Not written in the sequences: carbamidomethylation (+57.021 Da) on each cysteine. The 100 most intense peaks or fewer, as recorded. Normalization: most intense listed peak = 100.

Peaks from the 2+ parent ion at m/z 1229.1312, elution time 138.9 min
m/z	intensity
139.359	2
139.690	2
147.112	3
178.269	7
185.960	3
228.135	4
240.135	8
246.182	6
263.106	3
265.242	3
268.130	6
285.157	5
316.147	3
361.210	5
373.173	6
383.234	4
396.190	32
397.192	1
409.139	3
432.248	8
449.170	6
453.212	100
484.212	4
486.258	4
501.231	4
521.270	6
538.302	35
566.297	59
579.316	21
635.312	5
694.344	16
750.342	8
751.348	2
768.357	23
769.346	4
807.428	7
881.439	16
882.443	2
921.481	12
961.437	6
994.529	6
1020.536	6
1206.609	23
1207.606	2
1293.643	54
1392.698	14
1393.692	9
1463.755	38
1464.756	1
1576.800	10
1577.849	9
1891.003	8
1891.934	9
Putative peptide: (pyro)-QGVQGISDLIAVSGEVNLDFADVK
Confidence: 0.99
PTMs: cyclisation to pyroglutamate on the N-terminus
Elemental formula: C108H173N27O38
Mass error: +1.8 ppm
Cleavages seen: 19 of 23
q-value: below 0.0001
Annotated peaks:
* 147.112 = y1
* 246.182 = y2
* 361.210 = y3
* 432.248 = y4
* 579.316 = y5
* 694.344 = y6
* 807.428 = y7
* 921.481 = y8
* 1020.536 = y9
* 1206.609 = y11
* 1293.643 = y12
* 1392.698 = y13
* 1463.755 = y14
* 268.130 = b3
* 396.190 = b4
* 453.212 = b5
* 566.297 = b6
* 768.357 = b8
* 881.439 = b9
* 994.529 = b10
* 635.312 = b7-H2O
* 750.342 = b8-H2O
* 240.135 = a3
* 538.302 = a6
* 228.135 = internal VQ
* 263.106 = internal DF
* 285.157 = internal GVQ
* 373.173 = internal GISD
* 449.170 = internal DFAD
* 397.192 = b4 13C
* 751.348 = b8-H2O 13C
* 882.443 = b9 13C
* 1207.606 = y11 13C
* 1393.692 = y13 13C
* 1464.756 = y14 13C

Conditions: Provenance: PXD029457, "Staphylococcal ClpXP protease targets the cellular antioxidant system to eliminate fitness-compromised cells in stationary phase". Source species: Staphylococcus aureus. The proteins were cleaved with trypsin. Acquisition instrument: Orbitrap Fusion Lumos.